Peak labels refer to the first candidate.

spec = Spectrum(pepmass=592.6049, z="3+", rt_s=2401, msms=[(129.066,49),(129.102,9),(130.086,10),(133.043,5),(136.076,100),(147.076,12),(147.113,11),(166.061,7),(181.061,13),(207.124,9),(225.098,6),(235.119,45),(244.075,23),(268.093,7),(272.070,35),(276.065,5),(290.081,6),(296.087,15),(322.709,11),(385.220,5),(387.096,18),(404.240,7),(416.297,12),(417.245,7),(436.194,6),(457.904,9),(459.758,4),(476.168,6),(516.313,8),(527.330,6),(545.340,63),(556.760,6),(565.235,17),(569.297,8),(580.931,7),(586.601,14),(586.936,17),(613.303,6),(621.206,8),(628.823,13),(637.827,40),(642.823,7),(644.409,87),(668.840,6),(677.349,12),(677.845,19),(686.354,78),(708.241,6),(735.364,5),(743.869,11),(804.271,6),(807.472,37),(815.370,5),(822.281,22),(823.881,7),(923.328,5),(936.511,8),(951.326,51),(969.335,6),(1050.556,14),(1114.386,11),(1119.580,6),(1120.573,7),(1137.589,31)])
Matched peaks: y_1-H2O = 129.102; y_1-NH3 = 130.086; imm(C(cam)) = 133.043; imm(Y) = 136.076; y_1 = 147.113; int. PH-CO = 207.124; int. HS = 225.098; int. PH = 235.119; b_2-H2O = 272.070; int. C[Carbamidomethyl]D = 276.065; b_2 = 290.081; y_5(2+) = 322.709; int. VER = 385.220; b_3-H2O = 387.096; y_6(2+) = 404.240; y_3 = 416.297; int. PHSN = 436.194; y_11(3+) = 457.904; y_7-H2O(2+) = 459.758; b_8-H2O(2+) = 476.168; y_4-H2O = 527.330; y_4 = 545.340; int. PHSNE = 565.235; y_9(2+) = 569.297; parent-H2O(3+) = 586.601; parent-H2O(3+) 13C = 586.936; b_5-H2O = 621.206; y_10-H2O(2+) = 628.823; y_10(2+) = 637.827; y_5 = 644.409; y_11-H2O(2+) = 677.349; y_11-NH3(2+) = 677.845; y_11(2+) = 686.354; b_6-H2O = 708.241; y_12(2+) = 743.869; y_6 = 807.472; y_13-NH3(2+) = 815.370; b_7-H2O = 822.281; y_13(2+) = 823.881; y_7 = 936.511; b_8-H2O = 951.326; b_8 = 969.335; y_8 = 1050.556; b_9-H2O = 1114.386; y_9-H2O = 1119.580; y_9 = 1137.589
Match: EC[Carbamidomethyl]DPHSNEYVERLK
ID confidence: firm, 99%
Runners-up: nothing close
Modifications: carbamidomethylation on C2; Chemical formula: C74H114N22O27S; Calculated monoisotopic mass: 1774.7944 Da; Error: -0.9 ppm; Intensity explained: 82%; Protein: Eukaryotic translation initiation factor 3 subunit C (LOC113503061, A0A7E5WK01); Species: Trichoplusia ni; Residues whose order the peaks leave open: R12-L13

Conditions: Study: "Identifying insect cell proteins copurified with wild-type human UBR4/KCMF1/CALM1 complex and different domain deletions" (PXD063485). The sample originates from Trichoplusia ni. The sample: strain: High Five cells; material: purified recombinant human UBR4/KCMF1/CALM1 complex with copurified insect proteins; extract: HisTrap affinity and size-exclusion purification. The protein sample was treated with trypsin for digestion. Acquisition details: instrument Orbitrap Exploris 480, fragmentation HCD.